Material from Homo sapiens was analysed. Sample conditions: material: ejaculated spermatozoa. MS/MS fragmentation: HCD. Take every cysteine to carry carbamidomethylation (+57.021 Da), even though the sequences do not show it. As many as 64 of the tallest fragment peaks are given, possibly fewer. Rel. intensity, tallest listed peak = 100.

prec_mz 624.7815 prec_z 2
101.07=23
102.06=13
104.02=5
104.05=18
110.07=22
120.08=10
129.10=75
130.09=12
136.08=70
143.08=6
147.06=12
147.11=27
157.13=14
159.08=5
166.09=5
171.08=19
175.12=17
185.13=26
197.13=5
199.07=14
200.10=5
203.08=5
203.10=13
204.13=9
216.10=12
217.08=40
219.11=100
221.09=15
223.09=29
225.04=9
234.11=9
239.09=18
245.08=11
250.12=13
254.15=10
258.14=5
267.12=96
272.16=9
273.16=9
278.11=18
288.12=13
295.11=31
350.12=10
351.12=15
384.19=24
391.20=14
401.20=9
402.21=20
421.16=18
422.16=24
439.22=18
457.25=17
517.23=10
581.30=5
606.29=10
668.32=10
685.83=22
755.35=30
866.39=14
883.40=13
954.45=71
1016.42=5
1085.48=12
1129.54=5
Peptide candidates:
#1 YMAQSTQYEK (0.99)
Modified residues: none
Elemental formula: C54H81N13O19S
Calculated mass: 1247.5492 Da
Precursor mass error: -0.6 ppm
Protein match: A-kinase anchor protein 4 (AKAP4, Q5JQC9)
Precursor neutral mass: 1247.548 Da
Order not shown by the fragments: A3-Q4, T6-Q7, Y8-E9
Fragment matches:
* 101.07 = Imm-Q
* 102.06 = Imm-E
* 104.05 = Imm-M
* 129.10 = y1-H2O
* 130.09 = y1-NH3
* 136.08 = Imm-Y
* 147.11 = y1
* 258.14 = y2-H2O
* 267.12 = a2
* 295.11 = b2
* 439.22 = y3
* 668.32 = y5
* 755.35 = y6
* 866.39 = y7-NH3
* 954.45 = y8
* 1085.48 = y9